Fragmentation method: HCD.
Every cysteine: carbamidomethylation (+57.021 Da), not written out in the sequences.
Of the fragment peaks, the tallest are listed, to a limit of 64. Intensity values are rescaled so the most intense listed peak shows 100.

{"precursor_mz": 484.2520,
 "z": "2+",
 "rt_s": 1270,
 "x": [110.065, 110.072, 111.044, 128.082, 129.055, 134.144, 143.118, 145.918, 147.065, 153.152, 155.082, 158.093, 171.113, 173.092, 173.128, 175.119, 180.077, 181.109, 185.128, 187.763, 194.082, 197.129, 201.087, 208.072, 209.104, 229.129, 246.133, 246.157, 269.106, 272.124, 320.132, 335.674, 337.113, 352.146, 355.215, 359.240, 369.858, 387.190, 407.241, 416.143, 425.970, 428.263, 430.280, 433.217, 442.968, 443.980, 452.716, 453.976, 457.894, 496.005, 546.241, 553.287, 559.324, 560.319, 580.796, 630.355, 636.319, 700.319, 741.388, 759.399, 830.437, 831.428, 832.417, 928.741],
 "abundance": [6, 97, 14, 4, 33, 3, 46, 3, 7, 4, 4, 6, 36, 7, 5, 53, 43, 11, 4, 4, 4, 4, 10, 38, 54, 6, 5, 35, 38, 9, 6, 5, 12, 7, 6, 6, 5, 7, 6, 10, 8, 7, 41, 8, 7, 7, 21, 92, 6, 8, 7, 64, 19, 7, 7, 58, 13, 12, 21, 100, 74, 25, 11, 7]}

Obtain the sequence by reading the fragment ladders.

The precursor ion at m/z 484.2520 carries charge 2+, so its neutral mass is 966.489 Da.

We read the y series from the C-terminus, starting from water plus a proton (19.018):
y1 175.119: +156.101 = R
y2 246.157: +71.038 = A
y3 359.240: +113.083 = L/I
y4 430.280: +71.040 = A
y5 559.324: +129.044 = E
y6 630.355: +71.031 = A
y7 759.399: +129.044 = E
y8 830.437: +71.038 = A
Intact peptide (MH+) less the final y ion: 137.06 = H

Match = HAEAEALAR, mass (calc.) = 966.488 Da. The steps do not tell L from I, so the letters chosen there are not shown by the ladders.

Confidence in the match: 99%
Identified fragments: 110.072 = imm H, 158.093 = y1-NH3, 173.092 = AE-CO internal, 175.119 = y1, 181.109 = a2, 185.128 = AL internal, 201.087 = AE internal, 209.104 = b2, 229.129 = y2-NH3, 246.157 = y2, 272.124 = AEA internal, 320.132 = b3-H2O, 359.240 = y3, 430.280 = y4, 559.324 = y5, 630.355 = y6, 741.388 = y7-H2O, 759.399 = y7, 830.437 = y8